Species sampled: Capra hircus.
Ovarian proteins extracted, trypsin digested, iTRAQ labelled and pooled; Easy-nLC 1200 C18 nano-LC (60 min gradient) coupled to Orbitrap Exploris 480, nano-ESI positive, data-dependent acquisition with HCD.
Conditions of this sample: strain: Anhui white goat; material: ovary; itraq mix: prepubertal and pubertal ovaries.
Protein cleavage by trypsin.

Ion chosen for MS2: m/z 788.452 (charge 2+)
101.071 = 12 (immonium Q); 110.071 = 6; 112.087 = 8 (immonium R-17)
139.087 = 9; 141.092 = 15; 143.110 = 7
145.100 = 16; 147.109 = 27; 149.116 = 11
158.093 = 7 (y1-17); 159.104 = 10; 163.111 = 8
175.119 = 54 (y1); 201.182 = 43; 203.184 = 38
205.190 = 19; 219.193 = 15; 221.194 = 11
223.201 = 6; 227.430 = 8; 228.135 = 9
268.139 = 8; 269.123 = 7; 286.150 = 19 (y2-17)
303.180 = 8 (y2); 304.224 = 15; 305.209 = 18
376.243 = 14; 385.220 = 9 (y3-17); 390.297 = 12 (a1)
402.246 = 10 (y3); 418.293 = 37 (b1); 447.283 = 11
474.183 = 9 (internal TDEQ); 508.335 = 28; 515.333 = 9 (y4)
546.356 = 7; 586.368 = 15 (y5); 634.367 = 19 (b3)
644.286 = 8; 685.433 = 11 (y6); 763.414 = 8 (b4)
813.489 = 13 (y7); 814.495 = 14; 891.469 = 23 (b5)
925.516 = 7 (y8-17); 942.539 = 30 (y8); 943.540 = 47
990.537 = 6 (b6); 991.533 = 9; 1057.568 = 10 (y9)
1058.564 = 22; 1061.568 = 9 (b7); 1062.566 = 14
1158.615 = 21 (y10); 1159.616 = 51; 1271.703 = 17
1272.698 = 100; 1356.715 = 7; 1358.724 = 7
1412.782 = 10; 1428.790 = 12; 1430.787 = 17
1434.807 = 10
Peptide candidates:
1. (itraq8)-LTDEQVALVQR [near certain, 99%]
Modified residues: an iTRAQ 8-plex tag on the N-terminus
Explained intensity: 34%
Bonds covered: 10 of 10
Species: Capra hircus
Measured neutral mass: 1574.889 Da
Stretches of unproven order: none